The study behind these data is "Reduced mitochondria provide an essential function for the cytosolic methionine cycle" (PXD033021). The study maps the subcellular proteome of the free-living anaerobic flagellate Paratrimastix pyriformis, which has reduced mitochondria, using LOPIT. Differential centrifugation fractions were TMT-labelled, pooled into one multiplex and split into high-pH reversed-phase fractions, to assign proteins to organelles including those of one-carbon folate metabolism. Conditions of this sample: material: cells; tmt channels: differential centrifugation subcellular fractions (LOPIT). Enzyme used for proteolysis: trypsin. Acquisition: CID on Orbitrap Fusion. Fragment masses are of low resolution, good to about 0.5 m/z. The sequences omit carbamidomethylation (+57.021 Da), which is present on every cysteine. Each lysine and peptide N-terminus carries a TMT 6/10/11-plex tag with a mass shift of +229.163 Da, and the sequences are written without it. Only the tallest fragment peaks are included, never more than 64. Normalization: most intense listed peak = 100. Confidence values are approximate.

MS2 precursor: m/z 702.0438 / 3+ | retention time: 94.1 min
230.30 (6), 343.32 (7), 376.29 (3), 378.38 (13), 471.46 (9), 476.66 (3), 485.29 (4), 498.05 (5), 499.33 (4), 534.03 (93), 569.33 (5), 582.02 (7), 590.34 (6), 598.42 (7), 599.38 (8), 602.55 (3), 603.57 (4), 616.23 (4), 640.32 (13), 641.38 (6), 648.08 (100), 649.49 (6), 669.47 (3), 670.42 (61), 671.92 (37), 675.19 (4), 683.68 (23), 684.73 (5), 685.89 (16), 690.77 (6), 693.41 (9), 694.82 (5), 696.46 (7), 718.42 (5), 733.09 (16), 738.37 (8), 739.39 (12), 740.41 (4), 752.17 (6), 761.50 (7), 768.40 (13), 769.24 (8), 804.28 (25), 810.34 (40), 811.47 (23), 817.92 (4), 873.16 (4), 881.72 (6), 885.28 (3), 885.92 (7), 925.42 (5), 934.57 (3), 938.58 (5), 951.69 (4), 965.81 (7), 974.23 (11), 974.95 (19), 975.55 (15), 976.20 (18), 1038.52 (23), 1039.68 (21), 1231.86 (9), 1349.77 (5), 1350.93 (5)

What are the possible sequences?
LQQRPVDLDAVAAYCR
Est. probability: 99%

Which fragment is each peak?
y4 (569.33) | y5 (640.32) | y6 (739.39) | y7 (810.34) | y8 (925.42) | y9 (1038.52) | y12 (1349.77) | b1 (343.32) | b2 (471.46) | b3 (599.38) | b4++ (378.38) | b6 (951.69) | b7++ (534.03) | b8++ (590.34) | b9++ (648.08) | b10++ (683.68) | b11++ (733.09) | b12++ (768.40) | b13++ (804.28) | b4-NH3 (738.37) | b6-NH3 (934.57) | y5 isotope (641.38) | y6 isotope (740.41) | y7 isotope (811.47) | y12 isotope (1350.93)

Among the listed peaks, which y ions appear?
y4, y5, y6, y7, y8, y9 and y12.

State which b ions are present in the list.
b1, b2, b3, b4, b6, b7, b8, b9, b10, b11, b12 and b13.

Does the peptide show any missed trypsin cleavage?
Count: 0.